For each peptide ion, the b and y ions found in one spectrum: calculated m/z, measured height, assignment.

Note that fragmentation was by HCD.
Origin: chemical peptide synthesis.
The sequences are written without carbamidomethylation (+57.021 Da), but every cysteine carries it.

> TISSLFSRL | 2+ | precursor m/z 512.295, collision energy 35
132.102   2% <y1>
215.139   16% <b2>
288.203   1% <y2>
302.171   2% <b3>
318.197   1% <y5^2>
375.235   4% <y3>
389.203   1% <b4>
446.748   1% <b8^2>
522.303   17% <y4>
635.388   7% <y5>
722.420   13% <y6>
809.452   100% <y7>
922.536   1% <y8>

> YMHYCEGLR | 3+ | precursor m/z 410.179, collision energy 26
175.119   59% <y1>
288.203   13% <y2>
345.224   95% <y3>
432.170   44% <b3>
467.714   91% <y7^2>
474.267   54% <y4>
533.234   100% <y8^2>
595.233   6% <b4>
634.298   43% <y5>
755.264   6% <b5>
797.361   95% <y6>
934.420   6% <y7>

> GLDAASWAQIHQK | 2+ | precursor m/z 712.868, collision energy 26
147.113   58% <y1>
171.113   37% <b2>
275.171   30% <y2>
286.140   74% <b3>
357.177   39% <b4>
412.230   65% <y3>
428.214   38% <b5>
499.264   17% <y8^2>
515.246   19% <b6>
525.314   26% <y4>
534.783   18% <y9^2>
570.301   24% <y10^2>
627.815   64% <y11^2>
653.373   23% <y5>
701.325   25% <b7>
724.410   50% <y6>
910.489   67% <y7>
997.521   100% <y8>
1013.505   25% <b10>
1068.558   50% <y9>

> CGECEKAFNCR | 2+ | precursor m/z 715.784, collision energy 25
175.119   18% <y1>
218.059   15% <b2>
347.102   32% <b3>
449.193   25% <y3>
507.133   28% <b4>
542.737   46% <y8^2>
596.261   31% <y4>
635.769   24% <y10^2>
636.175   18% <b5>
667.298   100% <y5>
795.393   34% <y6>
924.436   23% <y7>
1084.466   29% <y8>

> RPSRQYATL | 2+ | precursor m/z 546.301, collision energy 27
132.102   8% <y1>
233.150   46% <y2>
254.161   13% <b2>
313.180   16% <b5^2>
430.230   17% <b7^2>
480.754   42% <b8^2>
838.442   17% <y7>
935.495   100% <y8>

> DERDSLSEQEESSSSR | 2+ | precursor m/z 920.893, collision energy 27
175.119   4% <y1>
401.178   5% <b3>
516.205   8% <b4>
523.247   6% <y5>
652.290   6% <y6>
781.332   4% <y7>
798.858   9% <y14^2>
863.380   100% <y15^2>
932.396   5% <b8>
1038.433   5% <y9>
1125.465   6% <y10>
1189.497   4% <b10>
1318.539   5% <b11>
1325.582   8% <y12>